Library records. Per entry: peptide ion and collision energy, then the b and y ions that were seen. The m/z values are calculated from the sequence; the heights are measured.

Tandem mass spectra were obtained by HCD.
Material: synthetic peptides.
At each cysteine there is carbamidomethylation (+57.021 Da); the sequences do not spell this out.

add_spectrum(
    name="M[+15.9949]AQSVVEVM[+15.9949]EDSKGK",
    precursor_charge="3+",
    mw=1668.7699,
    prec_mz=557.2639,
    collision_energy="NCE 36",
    ms2=[(147.113, 28, "y1"), (204.134, 47, "y2"), (219.080, 49, "b2"), (332.229, 22, "y3"), (347.138, 60, "b3"), (405.687, 33, "y7(2+)"), (419.261, 71, "y4"), (434.170, 16, "b4"), (455.221, 26, "y8(2+)"), (519.742, 12, "y9(2+)"), (533.239, 28, "b5"), (534.288, 48, "y5"), (569.276, 31, "y10(2+)"), (632.307, 19, "b6"), (662.327, 10, "y12(2+)"), (663.331, 100, "y6"), (761.350, 20, "b7"), (810.366, 99, "y7"), (909.435, 57, "y8"), (1038.477, 46, "y9"), (1137.546, 25, "y10")]
)

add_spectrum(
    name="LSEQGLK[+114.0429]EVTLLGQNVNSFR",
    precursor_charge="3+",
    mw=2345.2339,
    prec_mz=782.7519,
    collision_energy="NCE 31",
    ms2=[(175.119, 9, "y1"), (201.123, 11, "b2"), (322.187, 3, "y2"), (330.166, 4, "b3"), (409.219, 4, "y3"), (458.225, 3, "b4"), (515.246, 4, "b5"), (523.262, 16, "y4"), (600.317, 8, "b10(2+)"), (622.331, 11, "y5"), (628.330, 7, "b6"), (656.859, 3, "b11(2+)"), (736.374, 22, "y6"), (864.432, 16, "y7"), (870.468, 6, "b7"), (921.454, 100, "y8"), (999.511, 4, "b8"), (1034.538, 31, "y9"), (1098.579, 4, "b9"), (1147.622, 8, "y10"), (1199.627, 5, "b10"), (1248.670, 5, "y11"), (1312.711, 4, "b11"), (1347.738, 3, "y12")]
)

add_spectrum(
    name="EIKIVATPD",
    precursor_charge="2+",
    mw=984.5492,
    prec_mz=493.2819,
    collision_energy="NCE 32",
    ms2=[(231.098, 100, "y2"), (332.145, 4, "y3"), (371.229, 4, "b3"), (484.313, 3, "b4"), (583.381, 2, "b5"), (654.419, 3, "b6"), (743.430, 1, "y7"), (755.466, 4, "b7")]
)